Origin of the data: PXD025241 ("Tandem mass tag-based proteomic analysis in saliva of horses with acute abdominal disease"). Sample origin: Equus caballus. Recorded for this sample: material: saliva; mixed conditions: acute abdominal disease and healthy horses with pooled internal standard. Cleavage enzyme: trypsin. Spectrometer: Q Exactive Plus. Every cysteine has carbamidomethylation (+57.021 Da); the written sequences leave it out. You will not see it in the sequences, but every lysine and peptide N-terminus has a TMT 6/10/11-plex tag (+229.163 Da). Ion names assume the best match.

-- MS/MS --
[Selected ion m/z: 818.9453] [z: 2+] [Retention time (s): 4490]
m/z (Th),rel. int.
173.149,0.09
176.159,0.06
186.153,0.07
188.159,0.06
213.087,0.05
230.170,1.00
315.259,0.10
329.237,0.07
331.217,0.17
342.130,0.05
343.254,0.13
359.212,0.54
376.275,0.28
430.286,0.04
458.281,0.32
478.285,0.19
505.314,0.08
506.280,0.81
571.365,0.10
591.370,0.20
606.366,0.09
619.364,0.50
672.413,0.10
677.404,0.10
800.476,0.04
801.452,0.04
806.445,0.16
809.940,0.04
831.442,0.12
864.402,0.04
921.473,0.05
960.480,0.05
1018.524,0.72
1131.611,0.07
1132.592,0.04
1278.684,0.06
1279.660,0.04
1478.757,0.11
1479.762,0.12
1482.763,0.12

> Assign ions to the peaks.
  230.170 intact tag
  506.280 b2
  1018.524 y7
  359.212 b1
  619.364 b3
  376.275 y1
  591.370 a3
  478.285 a2
  331.217 a1
  806.445 y5
  831.442 b5
  677.404 y4
  606.366 y3
  505.314 y2
  1131.611 y8
  1278.684 y9
  960.480 b6
  921.473 y6
  213.087 internal PD
  342.130 internal PDE
  809.940 prec-18(2+)

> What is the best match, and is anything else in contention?
EFIPDEATEK
Conf.: 0.99
Competing matches: -

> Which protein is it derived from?
Secretoglobin family 2A member 2 (F6RVI6), residues 88 to 97.

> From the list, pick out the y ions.
y1, y2, y3, y4, y5, y6, y7, y8 and y9.